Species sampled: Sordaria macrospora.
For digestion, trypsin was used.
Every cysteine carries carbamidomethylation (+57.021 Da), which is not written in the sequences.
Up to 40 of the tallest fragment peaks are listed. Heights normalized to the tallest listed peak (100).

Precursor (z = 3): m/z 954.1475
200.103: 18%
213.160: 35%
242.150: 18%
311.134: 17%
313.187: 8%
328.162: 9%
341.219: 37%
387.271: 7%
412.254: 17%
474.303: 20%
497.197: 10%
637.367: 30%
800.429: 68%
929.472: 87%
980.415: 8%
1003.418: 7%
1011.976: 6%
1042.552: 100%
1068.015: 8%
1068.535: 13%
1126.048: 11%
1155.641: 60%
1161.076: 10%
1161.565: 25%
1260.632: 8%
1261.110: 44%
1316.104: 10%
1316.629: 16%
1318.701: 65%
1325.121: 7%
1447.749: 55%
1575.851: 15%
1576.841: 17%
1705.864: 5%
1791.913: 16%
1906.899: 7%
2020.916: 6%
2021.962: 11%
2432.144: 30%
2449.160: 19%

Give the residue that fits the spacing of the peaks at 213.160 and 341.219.
The difference is 128.059, which corresponds to glutamine (Q), residue mass 128.059.

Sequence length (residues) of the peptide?
24 residues.

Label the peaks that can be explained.
y3 +LVR	387.27
y4 +S	474.30
y5 +Y	637.37
y6 +Y	800.43
y7 +E	929.47
y8 +L	1042.55
y9 +L	1155.64
y10 +Y	1318.70
y11 +E	1447.75
y12 +K	1575.85
y14 +SE	1791.91
y16 +DD	2021.96
y19++ +ADI	1161.08
y20 +Q	2449.16
b2 +VL	213.16
b3 +Q	341.22
b4 +A	412.25
y20-NH3	2432.14
internal QA	200.10
internal LQ	242.15
internal LQA	313.19
internal QAQ	328.16

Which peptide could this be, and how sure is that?
  VLQAQADIDDSEKEYLLEYYSLVR (prob. 99%)

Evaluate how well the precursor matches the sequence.
A theoretical m/z of 954.1465 puts the error at +1.0 ppm.

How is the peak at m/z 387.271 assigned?
The annotation at m/z 387.271 is y3, which stands for the last 3 residues (LVR), charge 1+.

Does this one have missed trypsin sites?
1: after K13.